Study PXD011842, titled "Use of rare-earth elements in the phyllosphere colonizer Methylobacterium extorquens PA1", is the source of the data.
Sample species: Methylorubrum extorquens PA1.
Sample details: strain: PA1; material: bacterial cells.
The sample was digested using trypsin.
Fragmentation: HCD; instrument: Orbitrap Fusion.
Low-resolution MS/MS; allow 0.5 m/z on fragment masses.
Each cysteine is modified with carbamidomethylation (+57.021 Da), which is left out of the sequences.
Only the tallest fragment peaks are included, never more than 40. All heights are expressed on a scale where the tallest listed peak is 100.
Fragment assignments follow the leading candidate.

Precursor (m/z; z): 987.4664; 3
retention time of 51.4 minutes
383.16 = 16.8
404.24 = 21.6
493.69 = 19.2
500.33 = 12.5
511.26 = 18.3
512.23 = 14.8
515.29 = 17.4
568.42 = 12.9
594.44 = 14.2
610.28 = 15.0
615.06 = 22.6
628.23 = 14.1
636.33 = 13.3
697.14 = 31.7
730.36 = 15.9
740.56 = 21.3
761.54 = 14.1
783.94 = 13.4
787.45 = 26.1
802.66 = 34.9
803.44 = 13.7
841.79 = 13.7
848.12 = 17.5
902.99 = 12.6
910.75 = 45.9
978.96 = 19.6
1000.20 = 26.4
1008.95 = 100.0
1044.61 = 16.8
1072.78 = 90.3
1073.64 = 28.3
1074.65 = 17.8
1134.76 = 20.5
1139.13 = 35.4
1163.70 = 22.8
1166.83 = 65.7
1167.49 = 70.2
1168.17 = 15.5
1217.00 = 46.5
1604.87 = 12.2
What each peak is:
404.24  y4
730.36  y7
787.45  y8
1604.87  y15
802.66  y15^2
910.75  y17^2
1008.95  y19^2
1044.61  y20^2
1072.78  y21^2
1167.49  y23^2
1217.00  y24^2
628.23  b6
1000.20  y19-H2O^2
383.16  b4-H2O
511.26  b5-H2O
610.28  b6-H2O
697.14  y13^2 or y20^3
ID: ELGTQVGMGAPVSEPDYGQ[Deamidated]QKGPNDTAGR
Reliability: 55%
Lower-ranked matches: ELGTQVGMGAPVSEPDYGQQ[Deamidated]KGPNDTAGR (25%)
Positional isomers that this scan does not fully resolve.
Precursor neutral mass: 2959.377 Da